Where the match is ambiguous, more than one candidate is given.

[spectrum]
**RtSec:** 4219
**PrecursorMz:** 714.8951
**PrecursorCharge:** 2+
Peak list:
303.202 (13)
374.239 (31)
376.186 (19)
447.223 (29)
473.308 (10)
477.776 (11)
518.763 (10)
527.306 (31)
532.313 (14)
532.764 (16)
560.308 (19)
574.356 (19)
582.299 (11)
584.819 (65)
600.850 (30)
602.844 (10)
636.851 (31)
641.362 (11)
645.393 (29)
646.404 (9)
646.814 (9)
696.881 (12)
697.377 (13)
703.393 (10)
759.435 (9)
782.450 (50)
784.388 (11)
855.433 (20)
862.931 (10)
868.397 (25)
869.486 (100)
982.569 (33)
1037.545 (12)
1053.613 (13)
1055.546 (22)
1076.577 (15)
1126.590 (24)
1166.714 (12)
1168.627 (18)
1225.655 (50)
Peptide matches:
#1 FLDALSHATVAVGK 99%
Modifications: none; Elemental formula: C65H105N17O19; Calculated mass: 1427.7773 Da; Precursor error: -1.1 ppm; Matched intensity: 71%; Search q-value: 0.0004; Measured neutral mass: 1427.776 Da
Fragment ions: 303.202 [y3+] | 374.239 [y4+] | 376.186 [b3+] | 447.223 [b4+] | 473.308 [y5+] | 527.306 [y11++] | 532.313 [a5+] | 560.308 [b5+] | 574.356 [y6+] | 584.819 [y12++] | 641.362 [y13++] | 645.393 [y7+] | 782.450 [y8+] | 855.433 [b8+] | 869.486 [y9+] | 982.569 [y10+] | 1037.545 [b10-H2O+] | 1053.613 [y11+] | 1055.546 [b10+] | 1126.590 [b11+] | 1168.627 [y12+] | 1225.655 [b12+]

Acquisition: Digestion: trypsin. Which instrument and fragmentation? LTQ Orbitrap Velos and CID.